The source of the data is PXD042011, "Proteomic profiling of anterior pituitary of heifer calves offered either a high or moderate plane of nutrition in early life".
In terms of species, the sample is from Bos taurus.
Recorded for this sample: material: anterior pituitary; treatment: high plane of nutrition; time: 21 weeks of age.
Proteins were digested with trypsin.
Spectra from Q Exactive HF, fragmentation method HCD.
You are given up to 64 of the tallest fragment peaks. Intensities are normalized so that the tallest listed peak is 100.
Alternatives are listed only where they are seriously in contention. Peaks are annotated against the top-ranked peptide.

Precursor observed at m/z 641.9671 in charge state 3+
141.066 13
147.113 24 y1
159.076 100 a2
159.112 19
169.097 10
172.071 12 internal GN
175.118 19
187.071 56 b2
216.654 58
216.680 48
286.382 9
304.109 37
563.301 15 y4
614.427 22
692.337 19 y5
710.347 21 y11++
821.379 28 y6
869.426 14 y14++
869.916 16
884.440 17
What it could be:
#1 DAGNFDQNKLEEEMRK | 90%
Chemical formula: C79H126N24O30S
Calculated mass: 1922.8792 Da
From protein: Probable ATP-dependent RNA helicase DDX46 (DDX46, A0A3Q1MR43)
Residues: 206-221
Observed mass: 1922.879 Da
Order taken from the database: D1-A2, G3-F5, D6-L10, E13-R15